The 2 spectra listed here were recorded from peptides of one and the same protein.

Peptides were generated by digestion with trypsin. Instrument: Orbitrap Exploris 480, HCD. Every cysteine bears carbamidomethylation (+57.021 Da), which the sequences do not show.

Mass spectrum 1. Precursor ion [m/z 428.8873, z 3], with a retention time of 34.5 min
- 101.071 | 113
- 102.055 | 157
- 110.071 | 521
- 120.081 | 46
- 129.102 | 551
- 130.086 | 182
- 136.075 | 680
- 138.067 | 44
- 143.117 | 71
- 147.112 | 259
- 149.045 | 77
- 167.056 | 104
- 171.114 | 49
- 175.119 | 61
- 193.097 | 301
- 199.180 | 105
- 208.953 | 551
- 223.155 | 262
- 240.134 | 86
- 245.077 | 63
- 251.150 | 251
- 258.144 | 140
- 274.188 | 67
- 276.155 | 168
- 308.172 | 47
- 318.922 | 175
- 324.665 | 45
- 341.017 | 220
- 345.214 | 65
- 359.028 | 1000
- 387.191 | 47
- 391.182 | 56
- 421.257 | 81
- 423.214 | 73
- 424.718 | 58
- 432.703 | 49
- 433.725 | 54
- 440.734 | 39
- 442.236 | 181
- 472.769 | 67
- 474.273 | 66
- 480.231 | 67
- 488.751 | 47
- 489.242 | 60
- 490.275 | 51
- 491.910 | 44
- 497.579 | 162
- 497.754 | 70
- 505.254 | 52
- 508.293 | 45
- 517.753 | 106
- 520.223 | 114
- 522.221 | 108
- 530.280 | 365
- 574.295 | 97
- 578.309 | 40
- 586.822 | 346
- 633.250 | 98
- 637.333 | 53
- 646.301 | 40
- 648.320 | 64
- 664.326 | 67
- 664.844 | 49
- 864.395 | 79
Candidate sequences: {"HIGISEKDEEK": "99%"}
Annotated peaks: 102.055 imm. E, 110.071 imm. H, 129.102 y(1)-H2O, 130.086 y(1)-NH3, 147.112 y(1), 223.155 a(2), 251.150 b(2), 258.144 y(2)-H2O, 276.155 y(2), 308.172 b(3), 324.665 y(5)++, 387.191 y(3)-H2O, 421.257 b(4), 423.214 precursor-NH3+++, 432.703 y(7)++, 440.734 b(8)++, 480.231 y(8)-H2O++, 489.242 y(8)++, 490.275 b(5)-H2O, 505.254 b(9)++, 508.293 b(5), 517.753 y(9)++, 520.223 y(4), 574.295 y(10)++, 637.333 b(6), 648.320 y(5), 864.395 y(7)

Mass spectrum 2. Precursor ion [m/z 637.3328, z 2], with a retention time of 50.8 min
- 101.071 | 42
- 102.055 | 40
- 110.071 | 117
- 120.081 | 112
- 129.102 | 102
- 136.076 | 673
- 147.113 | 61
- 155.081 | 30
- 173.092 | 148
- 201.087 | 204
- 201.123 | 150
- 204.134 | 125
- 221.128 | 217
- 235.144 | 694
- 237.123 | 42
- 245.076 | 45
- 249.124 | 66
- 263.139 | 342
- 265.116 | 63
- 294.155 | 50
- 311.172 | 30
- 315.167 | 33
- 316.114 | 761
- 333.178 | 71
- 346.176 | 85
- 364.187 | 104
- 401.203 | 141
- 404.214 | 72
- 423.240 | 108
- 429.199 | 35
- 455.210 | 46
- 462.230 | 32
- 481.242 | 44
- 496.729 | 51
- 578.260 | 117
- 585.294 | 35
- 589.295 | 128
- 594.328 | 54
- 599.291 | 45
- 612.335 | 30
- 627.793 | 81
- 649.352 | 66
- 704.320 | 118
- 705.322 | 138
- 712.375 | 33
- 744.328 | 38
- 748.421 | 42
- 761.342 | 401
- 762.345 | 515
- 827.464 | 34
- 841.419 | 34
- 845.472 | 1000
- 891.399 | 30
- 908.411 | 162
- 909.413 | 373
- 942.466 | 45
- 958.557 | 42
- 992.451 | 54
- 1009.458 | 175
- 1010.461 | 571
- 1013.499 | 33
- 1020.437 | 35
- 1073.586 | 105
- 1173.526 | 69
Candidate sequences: {"AEDIPVNSTISK": "99%"}
Annotated peaks: 102.055 imm. E, 129.102 y(1)-H2O, 147.113 y(1), 173.092 a(2), 201.087 b(2), 311.172 int PVN, 316.114 b(3), 401.203 a(4), 423.240 y(8)++, 429.199 b(4), 612.335 int PVNSTI, 649.352 y(6), 748.421 y(7), 827.464 y(8)-H2O, 845.472 y(8), 958.557 y(9), 1073.586 y(10)

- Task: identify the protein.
  Glycine dehydrogenase (decarboxylating) (gcvP, A0A6N2SGA2, Bacteroides intestinalis).

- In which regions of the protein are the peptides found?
  HIGISEKDEEK (10-20), AEDIPVNSTISK (450-461).

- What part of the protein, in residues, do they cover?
  covered=23; length=949 residues; coverage=2%